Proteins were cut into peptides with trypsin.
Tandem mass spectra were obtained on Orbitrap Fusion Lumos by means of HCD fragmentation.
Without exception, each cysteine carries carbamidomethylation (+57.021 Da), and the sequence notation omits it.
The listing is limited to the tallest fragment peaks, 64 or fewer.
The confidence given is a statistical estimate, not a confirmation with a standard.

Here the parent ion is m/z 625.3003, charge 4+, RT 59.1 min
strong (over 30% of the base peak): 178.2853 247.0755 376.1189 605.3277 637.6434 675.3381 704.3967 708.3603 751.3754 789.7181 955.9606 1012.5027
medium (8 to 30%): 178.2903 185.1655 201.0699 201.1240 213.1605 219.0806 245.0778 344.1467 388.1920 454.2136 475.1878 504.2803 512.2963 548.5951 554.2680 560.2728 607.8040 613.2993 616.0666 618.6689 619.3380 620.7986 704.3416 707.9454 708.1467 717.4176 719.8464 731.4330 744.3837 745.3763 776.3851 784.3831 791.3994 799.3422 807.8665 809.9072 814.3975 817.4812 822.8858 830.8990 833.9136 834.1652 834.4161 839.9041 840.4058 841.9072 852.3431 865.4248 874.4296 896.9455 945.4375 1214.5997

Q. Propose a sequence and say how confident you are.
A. {"MDEVIYEEFKGTGNMELHLSR": "firm"}

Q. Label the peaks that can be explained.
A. 512.30 y4 | 1214.60 y11 | 607.80 y11++ | 809.91 y14++ | 874.43 y15++ | 955.96 y16++ | 637.64 y16+++ | 1012.50 y17++ | 675.34 y17+++ | 708.36 y18+++ | 751.38 y19+++ | 789.72 y20+++ | 247.08 b2 | 376.12 b3 | 475.19 b4 | 865.42 y15-H2O++ | 219.08 a2 | 620.80 precursor-H2O++++ | 185.17 int. VI-CO | 201.12 int. LS | 213.16 int. VI | 245.08 int. DE | 344.15 int. DEV

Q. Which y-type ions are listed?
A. y4, y11, y14, y15, y16, y17, y18, y19 and y20.

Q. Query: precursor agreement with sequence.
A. Calculated m/z: 625.2977; error: +4.1 ppm.